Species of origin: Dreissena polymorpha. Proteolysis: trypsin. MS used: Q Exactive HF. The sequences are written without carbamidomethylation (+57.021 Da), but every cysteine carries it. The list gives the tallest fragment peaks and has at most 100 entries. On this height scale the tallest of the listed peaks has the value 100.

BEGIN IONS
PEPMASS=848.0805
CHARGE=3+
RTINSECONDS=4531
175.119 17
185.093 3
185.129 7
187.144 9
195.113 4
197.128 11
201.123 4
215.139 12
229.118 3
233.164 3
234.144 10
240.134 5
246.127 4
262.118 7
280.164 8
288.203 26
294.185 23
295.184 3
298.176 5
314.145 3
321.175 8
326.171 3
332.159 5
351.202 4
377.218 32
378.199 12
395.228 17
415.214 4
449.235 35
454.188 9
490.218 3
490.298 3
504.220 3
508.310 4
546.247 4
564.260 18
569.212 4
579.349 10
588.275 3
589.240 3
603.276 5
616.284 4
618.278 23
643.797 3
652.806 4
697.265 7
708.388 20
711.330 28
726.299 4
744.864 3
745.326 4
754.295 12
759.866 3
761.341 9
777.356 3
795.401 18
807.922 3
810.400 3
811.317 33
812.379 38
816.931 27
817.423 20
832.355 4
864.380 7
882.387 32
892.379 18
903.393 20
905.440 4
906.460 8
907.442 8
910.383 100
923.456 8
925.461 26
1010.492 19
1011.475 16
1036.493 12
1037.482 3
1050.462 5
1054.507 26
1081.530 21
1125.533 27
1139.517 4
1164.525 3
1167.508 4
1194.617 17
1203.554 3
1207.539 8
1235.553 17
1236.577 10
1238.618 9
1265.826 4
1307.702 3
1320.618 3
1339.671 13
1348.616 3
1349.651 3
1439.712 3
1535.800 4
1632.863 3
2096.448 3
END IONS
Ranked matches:
  RWGTDESAFNAILASQSYEQLR [confident]
Precursor mass error: -2.0 ppm
Intensity explained: 20%
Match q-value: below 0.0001
Species: Dreissena polymorpha
Observed mass: 2541.220 Da
Order not shown by the fragments: R1-D5, S17-Q20
Annotation: 288.203: y2+, 618.278: b11++, 1081.530: y9+, 903.393: b8+, 1010.492: y8+, 795.401: y6+, 1194.617: y10+, 175.119: y1+, 1235.553: b11+, 923.456: y7+, 1050.462: b9+, 905.440: y7-H2O+, 616.284: b5+, 832.355: b7+, 745.326: b6+, 1307.702: y11+, 1348.616: b12+, 1164.525: b10+, 810.400: b15++